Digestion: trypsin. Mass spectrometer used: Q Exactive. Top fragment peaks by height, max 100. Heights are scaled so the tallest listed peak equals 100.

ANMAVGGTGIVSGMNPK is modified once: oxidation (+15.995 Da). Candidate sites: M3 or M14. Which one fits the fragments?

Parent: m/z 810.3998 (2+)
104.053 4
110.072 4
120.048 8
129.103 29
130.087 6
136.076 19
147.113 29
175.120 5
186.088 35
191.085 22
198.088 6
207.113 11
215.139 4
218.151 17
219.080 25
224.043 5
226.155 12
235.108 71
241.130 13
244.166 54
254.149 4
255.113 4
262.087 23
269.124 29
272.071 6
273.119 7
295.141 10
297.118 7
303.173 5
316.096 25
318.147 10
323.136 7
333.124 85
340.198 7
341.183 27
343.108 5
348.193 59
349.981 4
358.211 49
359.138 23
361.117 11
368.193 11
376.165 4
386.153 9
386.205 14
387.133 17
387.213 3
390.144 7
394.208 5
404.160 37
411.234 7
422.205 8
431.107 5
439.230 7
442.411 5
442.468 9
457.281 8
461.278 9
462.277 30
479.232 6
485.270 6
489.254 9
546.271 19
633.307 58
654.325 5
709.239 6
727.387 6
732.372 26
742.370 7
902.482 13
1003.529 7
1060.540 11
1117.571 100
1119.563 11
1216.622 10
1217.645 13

The signal assigned to b3 at 333.124, y6 at 633.307 and y12 at 1117.571 is compatible with M3 and not with M14. The modified residue is M3: ANM[Oxidation]AVGGTGIVSGMNPK.

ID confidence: 99%
Ion assignments:
  104.053 imm(M)
  129.103 y1-18
  130.087 y1-17
  147.113 y1
  186.088 b2
  191.085 int(M[Oxidation]A-28)
  219.080 int(M[Oxidation]A)
  226.155 y2-18
  244.166 y2
  262.087 int(NM[Oxidation])
  269.124 b3-64
  273.119 int(GGTG)
  316.096 b3-17
  318.147 int(M[Oxidation]AV)
  333.124 b3
  340.198 y3-18
  341.183 y3-17
  358.211 y3
  376.165 a4
  386.153 b4-18
  387.133 b4-17
  390.144 int(SGMN)
  404.160 b4
  439.230 b5-64
  489.254 y4
  546.271 y5
  633.307 y6
  654.325 b8-64
  732.372 y7
  902.482 y9
  1003.529 y10
  1060.540 y11
  1117.571 y12
  1216.622 y13